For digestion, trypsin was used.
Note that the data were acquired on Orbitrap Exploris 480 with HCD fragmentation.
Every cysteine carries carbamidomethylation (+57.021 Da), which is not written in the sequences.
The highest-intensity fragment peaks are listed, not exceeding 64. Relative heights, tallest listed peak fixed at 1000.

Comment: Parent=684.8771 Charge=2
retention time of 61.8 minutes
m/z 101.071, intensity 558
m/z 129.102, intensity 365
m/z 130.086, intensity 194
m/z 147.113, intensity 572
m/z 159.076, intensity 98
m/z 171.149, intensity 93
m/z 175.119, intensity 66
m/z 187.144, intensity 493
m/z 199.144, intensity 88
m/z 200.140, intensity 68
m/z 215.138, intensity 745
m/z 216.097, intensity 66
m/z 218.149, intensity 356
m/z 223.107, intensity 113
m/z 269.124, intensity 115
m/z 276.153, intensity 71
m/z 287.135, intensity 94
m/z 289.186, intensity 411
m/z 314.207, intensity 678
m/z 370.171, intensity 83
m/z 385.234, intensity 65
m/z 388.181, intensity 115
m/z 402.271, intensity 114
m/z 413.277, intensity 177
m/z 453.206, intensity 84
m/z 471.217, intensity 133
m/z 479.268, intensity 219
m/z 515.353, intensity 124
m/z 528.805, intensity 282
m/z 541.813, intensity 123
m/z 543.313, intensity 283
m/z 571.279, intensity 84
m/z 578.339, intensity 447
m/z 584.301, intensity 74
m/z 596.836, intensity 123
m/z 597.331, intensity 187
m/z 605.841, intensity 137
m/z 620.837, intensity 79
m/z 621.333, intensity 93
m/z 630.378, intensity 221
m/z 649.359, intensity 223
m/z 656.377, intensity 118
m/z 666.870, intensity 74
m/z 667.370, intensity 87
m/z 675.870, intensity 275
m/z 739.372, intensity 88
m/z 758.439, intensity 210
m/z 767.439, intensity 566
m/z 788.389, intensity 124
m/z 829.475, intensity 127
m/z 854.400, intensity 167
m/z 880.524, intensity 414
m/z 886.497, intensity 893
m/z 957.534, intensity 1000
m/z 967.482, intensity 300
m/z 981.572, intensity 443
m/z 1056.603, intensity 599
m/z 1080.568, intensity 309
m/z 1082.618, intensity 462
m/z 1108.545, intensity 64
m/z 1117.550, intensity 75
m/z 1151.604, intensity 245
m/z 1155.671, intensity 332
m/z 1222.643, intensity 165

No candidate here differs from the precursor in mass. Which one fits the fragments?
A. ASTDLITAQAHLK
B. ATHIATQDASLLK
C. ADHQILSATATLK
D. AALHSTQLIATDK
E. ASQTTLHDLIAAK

ASQTTLHDLIAAK, candidate E. b and y ion matches: 5 for A, 3 for B, 3 for C, 3 for D and 22 for E.

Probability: 0.99
Matched peaks:
immonium Q 101.07
y1-H2O 129.10
y1-NH3 130.09
y1 147.11
b2 159.08
int TL-CO 187.14
y2-H2O 200.14
int TL 215.14
int SQ 216.10
y2 218.15
b3-H2O 269.12
b3 287.14
y3 289.19
b4-H2O 370.17
b4 388.18
y4 402.27
b5-H2O 471.22
y5 515.35
y10++ 541.81
b6-H2O 584.30
y11-H2O++ 596.84
y11-NH3++ 597.33
y11++ 605.84
y6 630.38
y12++ 649.36
p-H2O++ 675.87
b7 739.37
y7 767.44
b8 854.40
y8 880.52
b9 967.48
y9 981.57
b10 1080.57
y10 1082.62
b11 1151.60
b12 1222.64